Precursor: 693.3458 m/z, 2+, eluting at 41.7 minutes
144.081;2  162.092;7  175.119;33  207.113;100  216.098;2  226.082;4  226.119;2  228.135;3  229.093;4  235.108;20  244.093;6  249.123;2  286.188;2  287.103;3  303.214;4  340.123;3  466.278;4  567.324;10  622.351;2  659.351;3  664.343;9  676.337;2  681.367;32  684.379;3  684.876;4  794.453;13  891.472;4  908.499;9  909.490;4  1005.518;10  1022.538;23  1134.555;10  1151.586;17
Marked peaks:
* 175.12 = y1
* 207.11 = a2
* 216.10 = int(NT)
* 226.08 = int(EN-H2O)
* 228.14 = int(NL)
* 229.09 = int(NN)
* 235.11 = b2
* 244.09 = int(EN)
* 286.19 = y2-NH3
* 303.21 = y2
* 466.28 = y3
* 567.32 = y4
* 664.34 = y5-NH3
* 681.37 = y5
* 794.45 = y6
* 891.47 = y7-NH3
* 908.50 = y7
* 1005.52 = y8-NH3
* 1022.54 = y8
* 1134.56 = y9-NH3
* 1151.59 = y9
Possible peptides:
- SFENNLNTYKR [almost certain, 99%]
PTMs: none
Elemental formula: C60H92N18O20
Calculated monoisotopic mass: 1384.6735 Da
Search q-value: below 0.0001
Order not fixed by the main ion series: S1-F2

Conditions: The sample was prepared from Equus caballus. The proteins were cleaved with trypsin. Dissociation method: HCD.